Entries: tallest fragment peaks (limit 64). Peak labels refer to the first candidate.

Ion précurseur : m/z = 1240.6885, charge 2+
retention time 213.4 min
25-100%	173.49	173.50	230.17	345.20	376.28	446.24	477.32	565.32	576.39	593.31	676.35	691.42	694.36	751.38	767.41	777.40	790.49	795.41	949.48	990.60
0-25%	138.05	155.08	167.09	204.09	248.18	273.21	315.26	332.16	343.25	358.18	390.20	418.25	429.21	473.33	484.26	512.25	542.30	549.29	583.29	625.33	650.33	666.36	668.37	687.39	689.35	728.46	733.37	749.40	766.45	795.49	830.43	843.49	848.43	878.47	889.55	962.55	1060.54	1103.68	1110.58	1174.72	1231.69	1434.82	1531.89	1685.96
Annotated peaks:
y1 +K[TMT6plex]: 376.28
y2 +T: 477.32
y3 +V: 576.39
y4 +D: 691.42
y5 +V: 790.49
y6 +V: 889.55
y7 +T: 990.60
y8 +L: 1103.68
y9 +A: 1174.72
y12 +PPY: 1531.89
y12++: 766.45
y14 +PG: 1685.96
y14++: 843.49
b1 +[TMT6plex]-D: 345.20
b2 +T: 446.24
b3 +F: 593.31
b4 +T: 694.36
b5 +T: 795.41
b7 +PG: 949.48
b4-H2O: 676.35
b5-H2O: 777.40
a2: 418.25
a3: 565.32
a4: 666.36
a5: 767.41
parent-H2O++: 1231.69
internal PG: 155.08
internal PYA: 332.16
internal PPY: 358.18
internal PPYA: 429.21
internal PGPPY: 512.25
internal PPYAL: 542.30
internal PGPPYA: 583.29
tag ion: 230.17
Assignment: [TMT6plex]-DTFTTPGPPYALTVVDVTK[TMT6plex] 99%
Modifications: a TMT 6/10/11-plex tag on the N-terminus and a TMT 6/10/11-plex tag on K19
Monoisotopic mass: 2479.3616 Da
Mass error: +0.3 ppm
Matched intensity: 75%
Bond coverage: 15 of 18
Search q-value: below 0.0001
Measured neutral mass: 2479.362 Da

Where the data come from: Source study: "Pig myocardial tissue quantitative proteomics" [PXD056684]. Biological source: Sus scrofa domesticus. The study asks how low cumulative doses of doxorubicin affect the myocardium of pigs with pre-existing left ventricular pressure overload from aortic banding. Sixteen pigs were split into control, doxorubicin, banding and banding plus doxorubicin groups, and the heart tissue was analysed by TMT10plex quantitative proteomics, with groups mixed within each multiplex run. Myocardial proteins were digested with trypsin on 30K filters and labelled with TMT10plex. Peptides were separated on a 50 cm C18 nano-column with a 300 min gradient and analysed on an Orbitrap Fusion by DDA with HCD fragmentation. The sample was digested using trypsin. Which instrument and fragmentation? Orbitrap Fusion and HCD.